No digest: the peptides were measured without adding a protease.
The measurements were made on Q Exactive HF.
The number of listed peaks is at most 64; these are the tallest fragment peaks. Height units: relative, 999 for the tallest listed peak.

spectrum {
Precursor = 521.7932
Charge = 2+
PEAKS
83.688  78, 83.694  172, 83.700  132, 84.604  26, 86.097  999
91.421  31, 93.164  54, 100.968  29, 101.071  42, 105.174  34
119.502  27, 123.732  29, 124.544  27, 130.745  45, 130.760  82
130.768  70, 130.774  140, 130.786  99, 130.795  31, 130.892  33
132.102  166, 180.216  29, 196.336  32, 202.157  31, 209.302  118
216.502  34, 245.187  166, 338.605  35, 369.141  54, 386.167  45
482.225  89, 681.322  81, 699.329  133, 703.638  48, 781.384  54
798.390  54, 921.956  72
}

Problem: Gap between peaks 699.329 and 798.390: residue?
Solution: Here the gap is 99.061, a match for valine (V) with its residue mass of 99.068.

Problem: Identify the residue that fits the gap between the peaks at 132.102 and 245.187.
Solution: Between the peaks lies a gap of 113.085, matching leucine or isoleucine (L/I), for which the residue mass is 113.084.

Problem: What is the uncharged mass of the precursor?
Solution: The m/z less the proton mass (1.00728), all multiplied by 2, is 1041.572 Da.

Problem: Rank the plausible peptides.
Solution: QEQIEAVLL, probability 98%

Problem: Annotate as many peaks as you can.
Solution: 132.10: y1, 245.19: y2, 386.17: b3, 699.33: b6, 798.39: b7, 369.14: b3-NH3, 482.23: b4-NH3, 681.32: b6-H2O, 781.38: b7-NH3, 101.07: a1, 86.10: imm(L/I)

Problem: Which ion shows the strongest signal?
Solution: m/z 86.097 is due to imm(L/I), that is, the immonium ion of leucine or isoleucine.

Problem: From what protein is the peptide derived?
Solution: G1/S-specific cyclin-D2 (CCND2, P30279), residues 247 to 255.

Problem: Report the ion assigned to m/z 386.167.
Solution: The ion b3 accounts for m/z 386.167: the first 3 residues (QEQ), charge 1+.

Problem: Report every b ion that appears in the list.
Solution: b3, b6 and b7.